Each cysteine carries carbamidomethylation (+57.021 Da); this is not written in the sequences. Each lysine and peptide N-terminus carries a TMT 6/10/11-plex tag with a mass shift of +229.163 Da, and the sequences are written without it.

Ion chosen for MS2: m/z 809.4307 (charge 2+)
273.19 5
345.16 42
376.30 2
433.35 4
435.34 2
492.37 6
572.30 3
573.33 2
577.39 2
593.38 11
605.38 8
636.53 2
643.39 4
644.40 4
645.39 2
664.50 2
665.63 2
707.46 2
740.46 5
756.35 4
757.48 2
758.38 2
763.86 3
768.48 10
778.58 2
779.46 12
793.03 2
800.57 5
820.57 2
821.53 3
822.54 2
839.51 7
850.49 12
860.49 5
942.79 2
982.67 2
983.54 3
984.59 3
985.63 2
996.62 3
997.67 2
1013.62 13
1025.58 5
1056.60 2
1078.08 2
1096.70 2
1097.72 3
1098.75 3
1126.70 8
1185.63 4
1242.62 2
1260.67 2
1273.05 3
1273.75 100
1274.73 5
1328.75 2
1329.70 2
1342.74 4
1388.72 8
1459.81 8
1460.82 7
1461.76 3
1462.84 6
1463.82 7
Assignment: N[+0.9840]FLYAWCGK
Confidence: very high
Theoretical neutral mass: 1616.8427 Da | Explained intensity: 68% | Protein: ATP-dependent RNA helicase A (DHX9, Q08211) | Residues: 6-14 | Neutral mass: 1616.847 Da | Residues the ladder does not order: none
Explained peaks:
345.16 → b1
376.30 → y1
433.35 → y2
492.37 → b2
577.39 → a3
593.38 → y3
605.38 → b3
740.46 → a4
768.48 → b4
779.46 → y4
800.57 → precursor-H2O++
821.53 → b5-H2O
839.51 → b5
850.49 → y5
996.62 → y6-NH3
997.67 → y6-NH3 isotope
1013.62 → y6
1025.58 → b6
1126.70 → y7
1185.63 → b7
1242.62 → b8
1273.75 → y8
1274.73 → y8 isotope

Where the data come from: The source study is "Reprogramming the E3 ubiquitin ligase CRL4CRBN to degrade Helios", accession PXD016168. The sample is from Homo sapiens. Proteolysis was carried out with trypsin. Which instrument and fragmentation? Orbitrap Fusion Lumos and CID. Fragment tolerance: 0.5 m/z.